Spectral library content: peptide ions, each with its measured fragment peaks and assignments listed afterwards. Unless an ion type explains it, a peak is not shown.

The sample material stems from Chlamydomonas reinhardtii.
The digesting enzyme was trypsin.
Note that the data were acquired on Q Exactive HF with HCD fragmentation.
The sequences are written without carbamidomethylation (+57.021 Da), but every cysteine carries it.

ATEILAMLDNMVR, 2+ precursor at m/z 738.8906
102.056;0.25 (imm(E)), 145.097;0.13 (a2), 155.081;0.53 (b2-H2O), 173.092;0.44 (b2), 175.119;0.37 (y1), 284.124;1.00 (b3-H2O),
302.135;0.70 (b3), 344.181;0.14 (int. TEI), 387.224;0.21 (a4), 397.205;0.13 (b4-H2O), 415.217;0.38 (b4), 519.271;0.54 (y4),
634.295;0.27 (y5), 747.386;0.33 (y6), 878.420;0.56 (y7), 949.456;0.97 (y8), 1062.544;0.64 (y9)
How sure: very likely

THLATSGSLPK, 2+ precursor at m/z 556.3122
110.072;0.18 (imm(H)), 129.102;0.56 (y1-H2O), 130.086;0.05 (y1-NH3), 147.113;0.16 (y1), 157.134;0.18 (int. LA-CO), 185.128;0.10 (int. LA),
211.119;0.09 (a2), 221.103;0.07 (b2-H2O), 223.156;0.05 (int. HL-CO), 226.155;0.16 (y2-H2O), 239.114;1.00 (b2), 244.166;0.72 (y2),
251.150;0.07 (int. HL), 334.187;0.04 (b3-H2O), 352.198;0.33 (b3), 357.249;0.06 (y3), 423.233;0.06 (b4), 505.785;0.07 (y10²⁺),
506.286;0.07 (y10²⁺ iso1), 588.334;0.04 (y6), 689.384;0.07 (y7), 737.357;0.09 (b8-H2O), 755.367;0.05 (b8), 760.422;0.23 (y8),
873.503;0.27 (y9)
How sure: near certain

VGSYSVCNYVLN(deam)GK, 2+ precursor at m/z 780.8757
129.103;0.31 (a2), 130.086;0.13 (y1-NH3), 133.043;0.09 (imm(C(cam))), 136.076;1.00 (imm(Y)), 145.061;0.11 (int. GS), 147.113;0.15 (y1),
157.098;0.36 (b2), 187.107;0.20 (y2-NH3), 204.135;0.68 (y2), 223.107;0.42 (int. SY-CO), 226.118;0.30 (b3-H2O), 233.092;0.10 (int. SY-H2O),
244.129;0.32 (b3), 251.103;0.17 (int. SY), 275.081;0.12 (int. CN), 278.113;0.10 (int. NY), 301.149;0.07 (y3-H2O), 319.161;0.91 (y3),
414.235;0.09 (y4-H2O), 432.246;0.58 (y4), 438.144;0.21 (int. CNY), 476.213;0.10 (b5-H2O), 531.315;0.18 (y5), 537.212;0.19 (int. VCNY),
694.379;0.13 (y6), 808.417;0.18 (y7), 968.448;0.46 (y8), 1067.508;0.12 (y9), 1068.508;0.15 (y9 iso1), 1154.549;0.32 (y10),
1317.610;0.09 (y11)
How sure: near certain

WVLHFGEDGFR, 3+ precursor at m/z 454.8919
102.055;0.04 (imm(E)), 110.072;0.91 (imm(H)), 120.081;1.00 (imm(F)), 158.093;0.07 (y1-NH3), 159.092;0.65 (imm(W)), 175.119;0.21 (y1),
223.155;0.10 (int. LH-CO), 251.151;0.25 (int. LH), 257.140;0.10 (int. HF-CO), 258.160;0.12 (a2), 285.136;0.13 (int. HF), 350.219;0.16 (int. VLH),
362.185;0.04 (y3-NH3), 379.208;0.51 (y3), 398.220;0.05 (int. LHF), 473.710;0.06 (y8-H2O²⁺), 477.203;0.05 (y4-NH3), 482.718;0.36 (y8²⁺),
494.234;0.14 (y4), 588.794;0.05 (y10²⁺), 680.301;0.51 (y6), 827.367;0.57 (y7), 964.417;0.11 (y8)
How sure: near certain

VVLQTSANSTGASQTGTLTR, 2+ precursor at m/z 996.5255
171.149;0.70 (a2), 175.119;0.66 (y1), 199.144;1.00 (b2), 863.452;0.50 (y8), 991.509;0.54 (y10), 1092.547;0.56 (y11),
1179.592;0.47 (y12), 1293.624;0.64 (y13), 1294.635;0.80 (y13 iso1), 1364.655;0.70 (y14), 1451.697;0.65 (y15), 1552.728;0.51 (y16)
How sure: near certain